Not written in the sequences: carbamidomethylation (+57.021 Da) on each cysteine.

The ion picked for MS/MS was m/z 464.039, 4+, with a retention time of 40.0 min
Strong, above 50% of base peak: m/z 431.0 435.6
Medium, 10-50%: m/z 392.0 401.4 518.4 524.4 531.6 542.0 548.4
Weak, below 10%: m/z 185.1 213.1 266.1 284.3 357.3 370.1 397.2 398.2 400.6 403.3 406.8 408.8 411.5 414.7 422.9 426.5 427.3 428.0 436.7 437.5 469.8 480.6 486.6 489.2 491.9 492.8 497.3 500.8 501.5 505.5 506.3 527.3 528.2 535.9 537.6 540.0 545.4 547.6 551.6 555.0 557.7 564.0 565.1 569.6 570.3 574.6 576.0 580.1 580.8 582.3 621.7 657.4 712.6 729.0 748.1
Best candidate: DPAISKKLAEIRQKKK
Confidence: 99%
Could also be: none found
Elemental formula: C82H149N25O23; Calculated monoisotopic mass: 1852.1258 Da; Bond coverage: 6 of 15; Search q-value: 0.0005; Source protein: 40 kDa peptidyl-prolyl cis-trans isomerase (wis2, Q11004); Position in protein: 326-341; Residues the ladder does not order: D1-P2, I4-K7, A9-R12
Annotation: 403.3 y3; 531.6 y4; 500.8 y8++; 557.7 y9++; 524.4 y13+++; 213.1 b2; 284.3 b3; 185.1 a2; 518.4 b10-H2O++ or y13-H2O+++; 542.0 y14-H2O+++ or y14-NH3+++

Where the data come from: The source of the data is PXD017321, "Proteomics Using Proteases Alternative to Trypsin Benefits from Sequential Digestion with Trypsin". The sample analysed here came from Schizosaccharomyces pombe OY26. Sample conditions: strain: oy26; material: whole cell lysate; extract: in-gel digest with AspN. Digestion enzyme: Asp-N. Peptides were fragmented with CID and the spectra were recorded on LTQ Orbitrap Elite. Fragment masses are of low resolution, good to about 0.5 m/z.